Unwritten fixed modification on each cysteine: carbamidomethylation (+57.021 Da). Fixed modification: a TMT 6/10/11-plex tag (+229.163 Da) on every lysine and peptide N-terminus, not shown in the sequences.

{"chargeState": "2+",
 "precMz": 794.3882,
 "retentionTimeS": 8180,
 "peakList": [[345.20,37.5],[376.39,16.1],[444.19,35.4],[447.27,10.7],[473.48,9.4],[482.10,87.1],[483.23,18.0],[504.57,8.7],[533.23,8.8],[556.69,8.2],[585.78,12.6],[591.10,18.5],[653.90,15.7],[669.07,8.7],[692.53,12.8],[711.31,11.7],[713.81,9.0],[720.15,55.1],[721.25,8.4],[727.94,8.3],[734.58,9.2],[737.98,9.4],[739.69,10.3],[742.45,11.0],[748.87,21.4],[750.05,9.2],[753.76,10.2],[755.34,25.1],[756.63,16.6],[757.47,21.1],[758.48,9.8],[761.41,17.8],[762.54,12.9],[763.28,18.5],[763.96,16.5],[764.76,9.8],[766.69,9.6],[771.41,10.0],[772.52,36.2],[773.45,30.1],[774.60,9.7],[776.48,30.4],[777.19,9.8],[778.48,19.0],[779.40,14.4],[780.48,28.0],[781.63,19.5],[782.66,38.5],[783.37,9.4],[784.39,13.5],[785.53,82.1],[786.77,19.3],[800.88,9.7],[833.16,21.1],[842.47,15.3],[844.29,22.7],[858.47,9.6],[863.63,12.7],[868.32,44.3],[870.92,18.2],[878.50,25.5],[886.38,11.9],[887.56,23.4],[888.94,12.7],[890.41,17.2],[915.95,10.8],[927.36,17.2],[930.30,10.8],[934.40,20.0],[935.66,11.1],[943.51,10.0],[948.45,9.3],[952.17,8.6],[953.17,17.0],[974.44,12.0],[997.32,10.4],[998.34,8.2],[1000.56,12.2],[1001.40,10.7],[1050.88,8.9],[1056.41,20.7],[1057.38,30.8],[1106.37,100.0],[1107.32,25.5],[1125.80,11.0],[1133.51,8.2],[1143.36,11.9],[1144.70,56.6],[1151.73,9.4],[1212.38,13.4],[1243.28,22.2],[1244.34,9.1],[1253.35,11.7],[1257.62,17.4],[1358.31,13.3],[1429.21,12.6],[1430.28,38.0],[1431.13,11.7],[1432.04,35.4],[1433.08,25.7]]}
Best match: DVFELTGDFCR (99%)
Modifications: only the fixed ones | Molecular formula: C67[13C]4H107N16[15N]O22S | Monoisotopic mass: 1586.7602 Da | Order not fixed by the main ion series: G7-D8, F9-R11
Annotation: 482.10 -> y3, 755.34 -> y6, 868.32 -> y7, 997.32 -> y8, 1144.70 -> y9, 345.20 -> b1, 444.19 -> b2, 591.10 -> b3, 720.15 -> b4, 934.40 -> b6, 1106.37 -> b8, 785.53 -> p-H2O^2+, 483.23 -> y3 M+1, 721.25 -> b4 M+1, 998.34 -> y8 M+1, 1107.32 -> b8 M+1

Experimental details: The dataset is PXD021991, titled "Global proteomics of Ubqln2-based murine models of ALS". The study's record names Homo sapiens and Mus musculus. Urea lysis, reduction/alkylation, methanol-chloroform precipitation, LysC/trypsin digestion, TMT10-plex labelling, basic-pH reversed-phase fractionation (12 fractions), nanoLC C18 with SPS-MS3 on an Orbitrap Fusion. Experimental condition: material: hippocampus; tmt channels: Ubqln2 knockout and wild type littermates mixed; method: TMT10-plex SPS-MS3, Orbitrap Fusion; fraction: 5. Digestion was done with trypsin. Precursors were fragmented using CID. Fragment masses are of low resolution, good to about 0.5 m/z.